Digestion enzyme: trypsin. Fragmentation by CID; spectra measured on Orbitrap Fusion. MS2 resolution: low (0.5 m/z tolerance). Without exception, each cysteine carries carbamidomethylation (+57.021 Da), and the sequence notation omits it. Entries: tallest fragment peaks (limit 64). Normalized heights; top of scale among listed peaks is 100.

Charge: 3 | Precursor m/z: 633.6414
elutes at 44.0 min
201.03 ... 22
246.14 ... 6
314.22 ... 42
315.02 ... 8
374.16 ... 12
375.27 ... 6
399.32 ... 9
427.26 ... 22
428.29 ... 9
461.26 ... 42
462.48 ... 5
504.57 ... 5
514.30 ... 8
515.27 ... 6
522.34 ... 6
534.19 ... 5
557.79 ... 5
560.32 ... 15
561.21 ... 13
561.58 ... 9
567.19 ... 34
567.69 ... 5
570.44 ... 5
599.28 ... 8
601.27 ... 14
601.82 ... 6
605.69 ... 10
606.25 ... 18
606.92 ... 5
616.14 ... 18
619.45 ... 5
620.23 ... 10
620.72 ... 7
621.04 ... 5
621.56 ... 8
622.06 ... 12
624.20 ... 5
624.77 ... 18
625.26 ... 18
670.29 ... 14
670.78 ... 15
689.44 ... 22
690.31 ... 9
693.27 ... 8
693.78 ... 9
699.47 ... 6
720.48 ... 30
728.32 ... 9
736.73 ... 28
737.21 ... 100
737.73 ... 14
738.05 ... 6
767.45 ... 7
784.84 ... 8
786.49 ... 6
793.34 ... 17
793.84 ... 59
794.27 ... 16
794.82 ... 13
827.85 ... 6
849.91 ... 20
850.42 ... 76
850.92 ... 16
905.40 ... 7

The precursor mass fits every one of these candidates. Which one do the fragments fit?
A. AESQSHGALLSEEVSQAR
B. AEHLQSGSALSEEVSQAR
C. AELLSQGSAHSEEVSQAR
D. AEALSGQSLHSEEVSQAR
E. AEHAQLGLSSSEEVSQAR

It's C: AELLSQGSAHSEEVSQAR. Count of matched b and y ions: 12 for A, 11 for B, 20 for C, 12 for D and 12 for E.

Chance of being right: 0.99
Peak annotations: b2 201.03, y2 246.14, b3 314.22, y3 374.16, a4 399.32, b4 427.26, y4 461.26, b5 514.30, y5 560.32, y16 3+ 567.19, y11 2+ 601.27, b12 2+ 606.25, b13 2+ 670.78, y6 689.44, y6 M+1 690.31, y13 2+ 693.78, b7 699.47, y14 2+ 737.21, b8 786.49, y15 2+ 793.84, y16 2+ 849.91, y8 905.40